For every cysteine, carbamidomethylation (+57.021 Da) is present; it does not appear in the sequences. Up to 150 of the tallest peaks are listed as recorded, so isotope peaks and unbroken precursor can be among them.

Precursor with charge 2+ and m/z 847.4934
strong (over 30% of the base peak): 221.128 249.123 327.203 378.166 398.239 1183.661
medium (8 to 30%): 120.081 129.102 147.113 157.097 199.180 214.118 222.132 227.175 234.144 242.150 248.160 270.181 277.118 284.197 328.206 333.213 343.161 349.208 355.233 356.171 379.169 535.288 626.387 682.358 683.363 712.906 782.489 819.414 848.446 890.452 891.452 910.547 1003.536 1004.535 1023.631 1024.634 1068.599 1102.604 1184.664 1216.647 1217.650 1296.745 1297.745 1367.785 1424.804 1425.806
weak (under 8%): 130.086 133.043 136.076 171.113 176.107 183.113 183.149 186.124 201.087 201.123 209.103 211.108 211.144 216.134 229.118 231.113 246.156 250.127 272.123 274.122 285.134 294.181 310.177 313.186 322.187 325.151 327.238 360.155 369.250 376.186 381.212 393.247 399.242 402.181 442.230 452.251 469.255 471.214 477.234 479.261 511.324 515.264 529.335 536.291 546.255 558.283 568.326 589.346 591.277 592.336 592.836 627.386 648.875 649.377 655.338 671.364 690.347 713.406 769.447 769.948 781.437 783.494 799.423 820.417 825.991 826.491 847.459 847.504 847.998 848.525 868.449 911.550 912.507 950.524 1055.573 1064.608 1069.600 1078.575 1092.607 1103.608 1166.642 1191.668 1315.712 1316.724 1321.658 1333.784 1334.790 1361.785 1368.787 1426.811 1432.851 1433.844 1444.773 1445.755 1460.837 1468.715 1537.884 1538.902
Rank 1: [+43.0058]-LLGALCLQRPPVVSK (99%)
Mods: carbamylation on the N-terminus | Chemical formula: C75H132N22O20S | Calculated monoisotopic mass: 1692.9709 Da | Precursor error: +0.8 ppm | Protein: Large ribosomal subunit protein mL46 (MRPL46, Q9H2W6) | Protein's organism: Homo sapiens
Assigned peaks: a1 (129.102), y1-NH3 (130.086), imm C(cam) (133.043), y1 (147.113), b1 (157.097), internal LG (171.113), y2-H2O (216.134), y2 (234.144), internal LQ (242.150), b2 (270.181), internal LC (274.122), internal PPV (294.181), b3 (327.203), b3+i (328.206), y3 (333.213), internal LGAL (355.233), internal PPVV (393.247), b4 (398.239), b4+i (399.242), internal CLQ (402.181), b5 (511.324), internal LCLQ (515.264), y5 (529.335), internal CLQR (558.283), y10^2 (592.336), y10^2+i (592.836), y6 (626.387), y6+i (627.386), y11^2 (648.875), y11^2+i (649.377), y13^2 (712.906), y13^2+i (713.406), y14^2 (769.447), y14^2+i (769.948), y7 (782.489), y7+i (783.494), y8 (910.547), y8+i (911.550), y9 (1023.631), y9+i (1024.634), b9 (1068.599), b9+i (1069.600), y10-NH3 (1166.642), y10 (1183.661), y10+i (1184.664), y11 (1296.745), y11+i (1297.745), y12 (1367.785), y12+i (1368.787), y13 (1424.804), y13+i (1425.806), y13+2i (1426.811), a13 (1432.851), a13+i (1433.844), b13 (1460.837), y14 (1537.884)

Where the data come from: The analysed material came from Homo sapiens. Experimental condition: clinical group: histologically normal; time: adult; material: monocytes; extract: basic reversed-phase peptide fractionation; method: basic reversed-phase fractionation, LTQ Orbitrap Elite; fraction: 06. The enzyme used for digestion was trypsin. The spectra were recorded with HCD fragmentation.